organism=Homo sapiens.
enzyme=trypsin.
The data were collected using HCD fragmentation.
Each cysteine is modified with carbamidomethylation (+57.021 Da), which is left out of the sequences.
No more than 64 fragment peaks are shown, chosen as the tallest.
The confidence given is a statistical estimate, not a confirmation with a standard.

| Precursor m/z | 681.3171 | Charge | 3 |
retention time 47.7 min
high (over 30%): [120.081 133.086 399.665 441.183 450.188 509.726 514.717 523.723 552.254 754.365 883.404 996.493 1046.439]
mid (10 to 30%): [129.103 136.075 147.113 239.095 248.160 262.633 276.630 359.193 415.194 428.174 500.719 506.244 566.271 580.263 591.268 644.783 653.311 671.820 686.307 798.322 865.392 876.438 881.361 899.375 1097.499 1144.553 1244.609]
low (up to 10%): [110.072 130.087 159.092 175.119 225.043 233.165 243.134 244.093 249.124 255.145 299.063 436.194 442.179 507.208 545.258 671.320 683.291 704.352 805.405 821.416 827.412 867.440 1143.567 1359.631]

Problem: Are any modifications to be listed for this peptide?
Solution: None.

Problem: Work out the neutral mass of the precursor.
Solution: Take the m/z, subtract 1.00728, multiply what remains by 3, and you get 2040.929 Da.

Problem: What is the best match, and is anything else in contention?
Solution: REEHMDTFIETFEETK
Certainty: 0.99

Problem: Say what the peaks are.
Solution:
110.072  immonium H
120.081  immonium F
129.103  y1-H2O
130.087  y1-NH3
147.113  y1
243.134  internal IE
248.160  y2
249.124  internal TF
276.630  b4++
359.193  y3-H2O
399.665  b6++
415.194  b3
441.183  b7-H2O++
450.188  b7++
506.244  y4
507.208  internal ETFE
514.717  b8-H2O++
523.723  b8++
552.254  b4
580.263  b9++
644.783  b10++
653.311  y5
671.320  y11-H2O++
683.291  b5
686.307  b11-H2O++
754.365  y6
798.322  b6
865.392  y7-H2O
881.361  b7-H2O
883.404  y7
899.375  b7
996.493  y8
1046.439  b8
1143.567  y9
1244.609  y10
1359.631  y11